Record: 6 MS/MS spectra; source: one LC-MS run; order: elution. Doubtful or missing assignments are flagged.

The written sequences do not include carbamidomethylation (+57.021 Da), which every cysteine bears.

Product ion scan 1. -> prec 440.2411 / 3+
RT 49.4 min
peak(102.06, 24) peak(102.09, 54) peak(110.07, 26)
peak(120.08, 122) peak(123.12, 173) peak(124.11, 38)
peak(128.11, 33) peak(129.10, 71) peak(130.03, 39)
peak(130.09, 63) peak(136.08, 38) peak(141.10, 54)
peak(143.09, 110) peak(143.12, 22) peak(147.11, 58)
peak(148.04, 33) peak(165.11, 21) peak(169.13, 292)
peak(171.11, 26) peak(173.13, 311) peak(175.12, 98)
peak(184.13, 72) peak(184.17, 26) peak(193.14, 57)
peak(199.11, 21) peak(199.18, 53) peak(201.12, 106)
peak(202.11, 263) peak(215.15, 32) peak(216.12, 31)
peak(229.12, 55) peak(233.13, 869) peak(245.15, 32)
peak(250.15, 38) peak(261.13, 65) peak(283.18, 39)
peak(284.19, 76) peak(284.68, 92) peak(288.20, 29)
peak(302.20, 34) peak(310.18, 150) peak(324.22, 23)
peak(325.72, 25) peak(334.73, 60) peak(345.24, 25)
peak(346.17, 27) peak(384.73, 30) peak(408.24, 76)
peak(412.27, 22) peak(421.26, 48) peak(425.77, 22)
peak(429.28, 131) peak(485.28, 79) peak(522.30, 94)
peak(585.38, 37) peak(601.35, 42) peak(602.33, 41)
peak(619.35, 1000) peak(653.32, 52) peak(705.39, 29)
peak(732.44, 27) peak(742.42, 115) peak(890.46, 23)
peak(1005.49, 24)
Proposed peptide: SLLDANFEPGKK (confidence 90%)
Annotation:
- 147.11: y1
- 429.28: y4
- 705.39: y6
- 890.46: y8
- 1005.49: y9
- 201.12: b2
- 129.10: y1-18
- 130.09: y1-17
- 173.13: a2
- 102.06: immonium E
- 120.08: immonium F

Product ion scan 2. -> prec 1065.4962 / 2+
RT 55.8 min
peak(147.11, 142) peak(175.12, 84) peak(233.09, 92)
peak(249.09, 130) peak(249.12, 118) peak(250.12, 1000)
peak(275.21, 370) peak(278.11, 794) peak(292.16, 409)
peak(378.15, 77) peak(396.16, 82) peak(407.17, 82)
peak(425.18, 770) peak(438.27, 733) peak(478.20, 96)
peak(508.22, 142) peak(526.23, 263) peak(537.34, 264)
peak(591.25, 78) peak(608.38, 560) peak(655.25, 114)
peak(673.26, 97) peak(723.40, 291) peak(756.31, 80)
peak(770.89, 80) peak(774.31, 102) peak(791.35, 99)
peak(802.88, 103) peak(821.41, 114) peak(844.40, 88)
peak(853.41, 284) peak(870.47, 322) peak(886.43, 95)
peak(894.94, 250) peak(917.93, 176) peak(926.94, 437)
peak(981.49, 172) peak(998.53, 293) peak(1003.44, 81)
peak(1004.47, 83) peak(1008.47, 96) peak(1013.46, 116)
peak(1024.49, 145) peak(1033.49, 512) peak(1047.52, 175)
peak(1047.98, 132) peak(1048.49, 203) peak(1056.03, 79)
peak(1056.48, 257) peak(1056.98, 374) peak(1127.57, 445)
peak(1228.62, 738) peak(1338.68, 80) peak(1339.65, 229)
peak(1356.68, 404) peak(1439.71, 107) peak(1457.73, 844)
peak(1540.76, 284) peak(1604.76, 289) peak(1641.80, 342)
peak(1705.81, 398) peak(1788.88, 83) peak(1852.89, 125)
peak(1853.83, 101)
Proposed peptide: NYFTM(ox)TQTEQFDAVYKK (confidence 99%)
Annotation:
- 147.11: y1
- 275.21: y2
- 438.27: y3
- 537.34: y4
- 608.38: y5
- 723.40: y6
- 870.47: y7
- 998.53: y8
- 1127.57: y9
- 1228.62: y10
- 1356.68: y11
- 1457.73: y12
- 1604.76: y13
- 802.88: y13^2+
- 1705.81: y14
- 853.41: y14^2+
- 1852.89: y15
- 926.94: y15^2+
- 1008.47: y16^2+
- 278.11: b2
- 425.18: b3
- 526.23: b4
- 673.26: b5
- 774.31: b6
- 1338.68: y11-18
- 1339.65: y11-17
- 1439.71: y12-18
- 1540.76: y13-64
- 770.89: y13-64^2+
- 1641.80: y14-64
- 821.41: y14-64^2+
- 844.40: y14-18^2+
- 1788.88: y15-64
- 894.94: y15-64^2+
- 917.93: y15-18^2+
- 407.17: b3-18
- 508.22: b4-18
- 655.25: b5-18
- 250.12: a2
- 1033.49: precursor-64^2+
- 1056.48: precursor-18^2+
- 1056.98: precursor-17^2+
- 249.09: internal TM(ox)
- 249.12: internal FT
- 292.16: internal YK
- 378.15: internal FTM(ox)-18
- 396.16: internal FTM(ox)

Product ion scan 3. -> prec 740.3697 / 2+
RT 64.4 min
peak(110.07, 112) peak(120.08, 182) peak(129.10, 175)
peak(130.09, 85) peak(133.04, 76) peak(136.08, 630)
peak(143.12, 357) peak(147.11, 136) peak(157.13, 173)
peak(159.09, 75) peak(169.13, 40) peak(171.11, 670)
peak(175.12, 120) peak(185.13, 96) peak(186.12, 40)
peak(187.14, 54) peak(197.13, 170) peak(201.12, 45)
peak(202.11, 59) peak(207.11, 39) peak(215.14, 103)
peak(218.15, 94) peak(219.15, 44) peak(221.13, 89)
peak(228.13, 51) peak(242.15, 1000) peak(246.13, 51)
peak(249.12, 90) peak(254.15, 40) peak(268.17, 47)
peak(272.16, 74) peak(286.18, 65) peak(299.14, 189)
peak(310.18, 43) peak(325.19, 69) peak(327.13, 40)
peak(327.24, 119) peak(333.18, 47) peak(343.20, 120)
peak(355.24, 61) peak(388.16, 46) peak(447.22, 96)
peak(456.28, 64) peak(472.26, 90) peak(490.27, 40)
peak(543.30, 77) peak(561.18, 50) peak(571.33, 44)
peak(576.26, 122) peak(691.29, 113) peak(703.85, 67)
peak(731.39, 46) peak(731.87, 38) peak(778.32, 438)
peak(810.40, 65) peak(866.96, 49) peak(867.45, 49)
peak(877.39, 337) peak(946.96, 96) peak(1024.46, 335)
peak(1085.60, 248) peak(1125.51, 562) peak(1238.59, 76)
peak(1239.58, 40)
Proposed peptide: GLAITFVSDENDAK (confidence 99%)
Annotation:
- 147.11: y1
- 218.15: y2
- 333.18: y3
- 447.22: y4
- 576.26: y5
- 691.29: y6
- 778.32: y7
- 877.39: y8
- 1024.46: y9
- 1125.51: y10
- 1238.59: y11
- 171.11: b2
- 242.15: b3
- 355.24: b4
- 456.28: b5
- 129.10: y1-18
- 130.09: y1-17
- 201.12: y2-17
- 143.12: a2
- 327.24: a4
- 157.13: internal LA-28
- 185.13: internal LA
- 187.14: internal IT-28
- 197.13: internal IT-18
- 215.14: internal IT
- 221.13: internal TF-28
- 249.12: internal TF
- 268.17: internal AIT-18
- 286.18: internal AIT
- 120.08: immonium F

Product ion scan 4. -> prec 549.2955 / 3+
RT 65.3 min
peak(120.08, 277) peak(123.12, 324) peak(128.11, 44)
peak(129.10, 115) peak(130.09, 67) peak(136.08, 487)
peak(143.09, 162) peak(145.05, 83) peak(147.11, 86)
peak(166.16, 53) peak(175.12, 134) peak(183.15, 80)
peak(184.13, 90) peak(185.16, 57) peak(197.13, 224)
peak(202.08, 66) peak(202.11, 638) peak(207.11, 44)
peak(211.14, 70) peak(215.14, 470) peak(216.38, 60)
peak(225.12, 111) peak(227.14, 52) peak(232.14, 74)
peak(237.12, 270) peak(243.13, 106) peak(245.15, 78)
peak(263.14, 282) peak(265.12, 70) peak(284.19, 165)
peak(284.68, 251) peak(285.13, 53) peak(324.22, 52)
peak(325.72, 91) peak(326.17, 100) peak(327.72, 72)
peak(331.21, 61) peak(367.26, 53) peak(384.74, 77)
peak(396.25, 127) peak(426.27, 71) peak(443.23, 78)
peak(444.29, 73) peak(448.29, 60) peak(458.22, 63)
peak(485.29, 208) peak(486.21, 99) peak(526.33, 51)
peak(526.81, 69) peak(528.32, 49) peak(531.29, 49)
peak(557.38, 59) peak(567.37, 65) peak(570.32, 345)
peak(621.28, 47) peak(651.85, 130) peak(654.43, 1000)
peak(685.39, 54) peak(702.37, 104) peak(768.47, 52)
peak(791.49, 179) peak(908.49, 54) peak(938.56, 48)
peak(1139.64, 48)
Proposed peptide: ELTYSNFHPLLVGR (confidence 99%)
Annotation:
- 175.12: y1
- 232.14: y2
- 331.21: y3
- 444.29: y4
- 557.38: y5
- 654.43: y6
- 327.72: y6^2+
- 791.49: y7
- 396.25: y7^2+
- 938.56: y8
- 1139.64: y10
- 570.32: y10^2+
- 651.85: y11^2+
- 702.37: y12^2+
- 243.13: b2
- 225.12: b2-18
- 326.17: b3-18
- 215.14: a2
- 183.15: internal PL-28
- 202.08: internal SN
- 211.14: internal PL
- 237.12: internal TY-28
- 265.12: internal TY
- 285.13: internal FH
- 486.21: internal SNFH
- 120.08: immonium F
- 136.08: immonium Y

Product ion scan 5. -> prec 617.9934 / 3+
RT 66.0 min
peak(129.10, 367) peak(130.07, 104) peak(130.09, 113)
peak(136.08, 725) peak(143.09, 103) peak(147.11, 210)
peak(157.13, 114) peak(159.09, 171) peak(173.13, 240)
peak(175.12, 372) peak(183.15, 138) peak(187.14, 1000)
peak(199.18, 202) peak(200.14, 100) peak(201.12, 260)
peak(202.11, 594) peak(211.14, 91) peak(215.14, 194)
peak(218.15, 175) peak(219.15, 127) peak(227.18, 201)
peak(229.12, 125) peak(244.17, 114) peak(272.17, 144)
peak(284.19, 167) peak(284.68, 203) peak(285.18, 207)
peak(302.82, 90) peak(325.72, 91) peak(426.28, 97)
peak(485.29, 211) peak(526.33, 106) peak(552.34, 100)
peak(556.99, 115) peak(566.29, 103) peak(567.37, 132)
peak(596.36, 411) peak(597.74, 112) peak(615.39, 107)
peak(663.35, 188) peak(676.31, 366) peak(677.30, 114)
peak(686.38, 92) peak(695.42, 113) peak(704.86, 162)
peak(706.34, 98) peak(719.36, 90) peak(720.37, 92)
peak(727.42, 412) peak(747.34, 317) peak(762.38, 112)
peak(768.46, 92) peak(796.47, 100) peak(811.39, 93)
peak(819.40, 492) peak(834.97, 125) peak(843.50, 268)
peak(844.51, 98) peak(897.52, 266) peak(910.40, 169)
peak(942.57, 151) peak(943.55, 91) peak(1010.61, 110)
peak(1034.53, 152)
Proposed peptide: KYPLLLDVYAGPCSQK (confidence 90%)
Annotation:
- 147.11: y1
- 676.31: y6
- 747.34: y7
- 910.40: y8
- 615.39: b5
- 843.50: b7
- 942.57: b8
- 129.10: y1-18
- 130.09: y1-17
- 136.08: immonium Y

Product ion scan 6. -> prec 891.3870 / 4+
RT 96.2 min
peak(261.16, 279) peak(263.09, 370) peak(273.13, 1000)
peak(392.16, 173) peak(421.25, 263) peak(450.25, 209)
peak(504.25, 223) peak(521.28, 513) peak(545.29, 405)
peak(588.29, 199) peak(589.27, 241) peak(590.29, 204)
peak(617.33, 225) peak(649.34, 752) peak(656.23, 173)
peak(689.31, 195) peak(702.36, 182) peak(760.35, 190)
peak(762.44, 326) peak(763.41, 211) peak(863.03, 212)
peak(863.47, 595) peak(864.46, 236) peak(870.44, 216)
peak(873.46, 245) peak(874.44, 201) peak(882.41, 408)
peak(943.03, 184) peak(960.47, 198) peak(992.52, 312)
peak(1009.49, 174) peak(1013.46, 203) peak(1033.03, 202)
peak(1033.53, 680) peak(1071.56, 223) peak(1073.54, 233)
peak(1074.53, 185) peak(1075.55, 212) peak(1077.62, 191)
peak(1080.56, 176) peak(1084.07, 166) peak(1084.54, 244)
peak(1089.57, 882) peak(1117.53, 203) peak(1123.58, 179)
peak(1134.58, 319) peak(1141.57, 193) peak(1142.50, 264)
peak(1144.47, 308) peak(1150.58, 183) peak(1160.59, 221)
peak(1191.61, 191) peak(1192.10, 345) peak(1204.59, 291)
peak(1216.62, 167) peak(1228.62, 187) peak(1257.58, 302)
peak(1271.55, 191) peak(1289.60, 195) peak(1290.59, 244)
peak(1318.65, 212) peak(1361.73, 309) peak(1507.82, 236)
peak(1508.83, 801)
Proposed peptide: MMLPPECGDLLMEEYM(ox)GDTEDPETLQAQFR (confidence 45%); or MMLPPECGDLLM(ox)EEYMGDTEDPETLQAQFR (confidence 40%); or something unlisted (confidence 15%)
The site of the modification is ambiguous.
Annotation for the leading candidate:
- 450.25: y3
- 521.28: y4
- 649.34: y5
- 762.44: y6
- 863.47: y7
- 992.52: y8
- 1089.57: y9
- 545.29: y9^2+
- 1204.59: y10
- 263.09: b2
- 1144.47: b10
- 1257.58: b11
- 504.25: y4-17
- 1071.56: y9-18
- 656.23: internal PPECGD

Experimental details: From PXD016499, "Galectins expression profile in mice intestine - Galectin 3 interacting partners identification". Species sampled: Mus musculus. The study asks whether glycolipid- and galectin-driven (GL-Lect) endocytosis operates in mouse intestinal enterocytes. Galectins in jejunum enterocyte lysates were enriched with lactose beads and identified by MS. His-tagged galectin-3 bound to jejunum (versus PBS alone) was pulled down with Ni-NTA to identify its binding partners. Sample conditions: strain: C57BL/6; material: jejunum enterocytes. Proteins were subjected to digestion with trypsin. Precursor fragmentation: HCD.